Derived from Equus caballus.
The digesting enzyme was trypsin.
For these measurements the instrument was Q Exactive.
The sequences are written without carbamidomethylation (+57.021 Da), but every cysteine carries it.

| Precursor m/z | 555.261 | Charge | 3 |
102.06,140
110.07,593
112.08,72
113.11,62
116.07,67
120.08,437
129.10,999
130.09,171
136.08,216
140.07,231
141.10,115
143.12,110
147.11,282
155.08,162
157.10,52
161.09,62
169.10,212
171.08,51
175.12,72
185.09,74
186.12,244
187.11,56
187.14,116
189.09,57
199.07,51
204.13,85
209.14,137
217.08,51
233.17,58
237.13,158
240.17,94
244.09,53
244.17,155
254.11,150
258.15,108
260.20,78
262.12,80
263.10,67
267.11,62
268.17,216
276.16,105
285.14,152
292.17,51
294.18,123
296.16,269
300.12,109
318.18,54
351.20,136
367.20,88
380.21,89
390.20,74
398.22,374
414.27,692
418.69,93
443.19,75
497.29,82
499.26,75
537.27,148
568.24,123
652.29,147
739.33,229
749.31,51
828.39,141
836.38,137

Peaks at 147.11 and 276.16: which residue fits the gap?
The observed gap, 129.05, agrees with the residue mass of glutamate (E), 129.04.

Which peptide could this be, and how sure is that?
LFHVSEDPSDFNEK
Confidence in the match: 99%
Alternative assignments: none in contention

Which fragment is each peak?
102.06: E immonium, 110.07: H immonium, 120.08: F immonium, 129.10: y1-H2O, 130.09: y1-NH3, 147.11: y1, 233.17: a2, 258.15: y2-H2O, 276.16: y2, 300.12: internal DPS, 380.21: b3-H2O, 390.20: y3, 398.22: b3, 418.69: y7²⁺, 497.29: b4, 537.27: y4, 652.29: y5, 739.33: y6, 828.39: b7, 836.38: y7

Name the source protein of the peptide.
Glycogen debranching enzyme (AGL, A8BQB4), residues 1339 to 1352.